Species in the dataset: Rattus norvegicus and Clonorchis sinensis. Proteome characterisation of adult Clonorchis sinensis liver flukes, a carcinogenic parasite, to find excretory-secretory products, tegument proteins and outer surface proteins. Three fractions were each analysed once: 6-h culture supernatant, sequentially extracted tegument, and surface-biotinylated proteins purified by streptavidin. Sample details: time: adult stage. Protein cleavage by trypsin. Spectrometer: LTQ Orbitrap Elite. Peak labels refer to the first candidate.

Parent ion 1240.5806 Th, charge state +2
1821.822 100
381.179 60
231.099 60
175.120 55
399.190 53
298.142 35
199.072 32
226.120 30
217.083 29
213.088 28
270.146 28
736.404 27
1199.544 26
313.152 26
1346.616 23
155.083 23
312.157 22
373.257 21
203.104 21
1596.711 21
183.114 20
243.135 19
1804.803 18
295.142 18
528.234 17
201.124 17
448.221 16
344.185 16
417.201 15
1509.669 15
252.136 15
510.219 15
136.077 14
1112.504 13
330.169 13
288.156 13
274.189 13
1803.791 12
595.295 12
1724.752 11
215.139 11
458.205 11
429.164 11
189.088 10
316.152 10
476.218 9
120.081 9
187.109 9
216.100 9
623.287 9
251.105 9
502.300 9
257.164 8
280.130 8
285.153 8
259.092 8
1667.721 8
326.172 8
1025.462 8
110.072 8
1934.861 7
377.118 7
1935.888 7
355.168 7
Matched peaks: 175.120 = y1, 274.189 = y2, 373.257 = y3, 502.300 = y4, 736.404 = y6, 1025.462 = y8, 1112.504 = y9, 1199.544 = y10, 1346.616 = y11, 1509.669 = y12, 1596.711 = y13, 1667.721 = y14, 1724.752 = y15, 1821.822 = y16, 217.083 = b2, 316.152 = b3, 417.201 = b4, 257.164 = y2-NH3, 1803.791 = y16-H2O, 1804.803 = y16-NH3, 199.072 = b2-H2O, 298.142 = b3-H2O, 399.190 = b4-H2O, 528.234 = b5-H2O, 189.088 = a2, 288.156 = a3, 155.083 = int. PG, 183.114 = int. VT-H2O, 187.109 = int. SV, 201.124 = int. VT, 203.104 = int. TE-CO, 213.088 = int. TE-H2O, 215.139 = int. EL-CO, 216.100 = int. GAS, 226.120 = int. PGA, 231.099 = int. TE, 243.135 = int. EL, 251.105 = int. SY, 312.157 = int. VTE-H2O, 313.152 = int. PGAS, 326.172 = int. TEL-H2O, 330.169 = int. VTE, 344.185 = int. TEL, 476.218 = int. PGASY, 623.287 = int. PGASYF, 120.081 = Imm-F, 136.077 = Imm-Y
Assignment: ESVTELPGASYFSSC(cam)ESFEVVR (0.99)
Mods: carbamidomethylation on C15
Molecular formula: C108H162N26O39S
Calculated mass: 2479.1213 Da
Error: +10.2 ppm
Intensity explained: 80%
Backbone bonds with an ion: 17 of 21
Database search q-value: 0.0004